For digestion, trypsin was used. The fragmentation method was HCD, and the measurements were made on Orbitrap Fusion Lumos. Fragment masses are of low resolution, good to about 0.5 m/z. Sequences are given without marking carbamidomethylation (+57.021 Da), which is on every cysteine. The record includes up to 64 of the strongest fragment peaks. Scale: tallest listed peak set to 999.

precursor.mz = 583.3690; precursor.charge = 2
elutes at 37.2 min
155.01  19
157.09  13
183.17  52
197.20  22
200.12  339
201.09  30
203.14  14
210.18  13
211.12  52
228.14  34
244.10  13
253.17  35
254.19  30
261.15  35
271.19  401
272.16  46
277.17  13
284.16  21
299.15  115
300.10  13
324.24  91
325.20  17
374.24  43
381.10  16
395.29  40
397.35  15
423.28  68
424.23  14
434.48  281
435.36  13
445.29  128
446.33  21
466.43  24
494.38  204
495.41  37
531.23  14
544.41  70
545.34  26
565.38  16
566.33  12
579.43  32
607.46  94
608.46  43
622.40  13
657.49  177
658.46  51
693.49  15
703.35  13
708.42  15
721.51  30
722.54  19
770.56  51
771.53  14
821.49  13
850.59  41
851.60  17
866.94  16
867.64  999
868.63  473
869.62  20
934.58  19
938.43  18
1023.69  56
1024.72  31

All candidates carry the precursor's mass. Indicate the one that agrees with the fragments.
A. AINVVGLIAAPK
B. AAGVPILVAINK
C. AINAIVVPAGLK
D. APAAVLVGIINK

B, peptide AAGVPILVAINK.

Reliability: 0.99
What each peak is:
- b3, 200.12
- y2, 261.15
- a4, 271.19
- b4, 299.15
- y3, 374.24
- y8^2, 434.48
- y4, 445.29
- y4+i, 446.33
- y5, 544.41
- y5+i, 545.34
- y6, 657.49
- y6+i, 658.46
- b8, 721.51
- b8+i, 722.54
- y7, 770.56
- y7+i, 771.53
- y8-NH3, 850.59
- y8-NH3+i, 851.60
- y8, 867.64
- y8+i, 868.63
- y10, 1023.69
- y10+i, 1024.72